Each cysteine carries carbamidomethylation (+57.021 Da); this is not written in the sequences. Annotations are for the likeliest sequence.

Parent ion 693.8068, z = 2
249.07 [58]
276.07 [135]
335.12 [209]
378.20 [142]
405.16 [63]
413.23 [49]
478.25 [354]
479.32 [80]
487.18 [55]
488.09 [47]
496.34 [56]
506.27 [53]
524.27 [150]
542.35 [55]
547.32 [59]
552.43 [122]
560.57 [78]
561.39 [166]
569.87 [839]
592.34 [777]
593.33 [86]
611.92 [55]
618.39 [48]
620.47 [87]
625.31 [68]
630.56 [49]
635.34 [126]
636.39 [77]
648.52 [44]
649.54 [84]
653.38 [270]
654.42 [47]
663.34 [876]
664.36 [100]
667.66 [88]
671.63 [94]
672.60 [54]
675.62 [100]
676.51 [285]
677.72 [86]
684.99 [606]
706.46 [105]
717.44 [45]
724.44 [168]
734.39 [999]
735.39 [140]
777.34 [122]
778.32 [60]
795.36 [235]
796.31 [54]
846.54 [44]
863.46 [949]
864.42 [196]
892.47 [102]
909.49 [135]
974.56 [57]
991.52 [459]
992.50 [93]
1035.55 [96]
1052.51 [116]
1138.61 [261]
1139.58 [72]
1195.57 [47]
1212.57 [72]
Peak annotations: 249.07 b(2), 335.12 y(2), 378.20 b(3)-H2O, 478.25 y(3), 479.32 y(3) M+1, 506.27 b(4)-H2O, 524.27 b(4), 569.87 y(9)(2+), 592.34 y(4), 593.33 y(4) M+1, 620.47 y(10)(2+), 625.31 a(5), 635.34 b(5)-H2O, 653.38 b(5), 654.42 b(5) M+1, 663.34 y(5), 664.36 y(5) M+1, 684.99 precursor-H2O(2+), 706.46 b(6)-H2O, 717.44 y(6)-NH3, 724.44 b(6), 734.39 y(6), 735.39 y(6) M+1, 777.34 b(7)-H2O, 795.36 b(7), 796.31 b(7) M+1, 846.54 y(7)-NH3, 863.46 y(7), 864.42 y(7) M+1, 892.47 b(8)-NH3, 909.49 b(8), 974.56 y(8)-NH3, 991.52 y(8), 992.50 y(8) M+1, 1035.55 b(9)-NH3, 1052.51 b(9), 1138.61 y(9), 1139.58 y(9) M+1, 1195.57 b(10)-NH3, 1212.57 b(10)
Candidate: FTFQEAANE(me)CR (confidence 0.90)
Mods: methylation on E9
Molecular formula: C59H87N17O20S
Calculated mass: 1385.6034 Da
Bonds covered: 10 of 10
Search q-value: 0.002
From protein: Aggrecan core protein (ACAN, P16112)
Location: 264-274
Protein's organism: Homo sapiens
Measured neutral mass: 1385.599 Da
Stretches of unproven order: none

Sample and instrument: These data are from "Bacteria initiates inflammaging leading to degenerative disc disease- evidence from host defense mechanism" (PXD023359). Sample species: Homo sapiens. Sample details: clinical group: normal disc. Peptides were generated by digestion with trypsin. Precursors were fragmented using CID; instrument: LTQ Orbitrap Velos. Fragment m/z values are accurate only to about 0.5.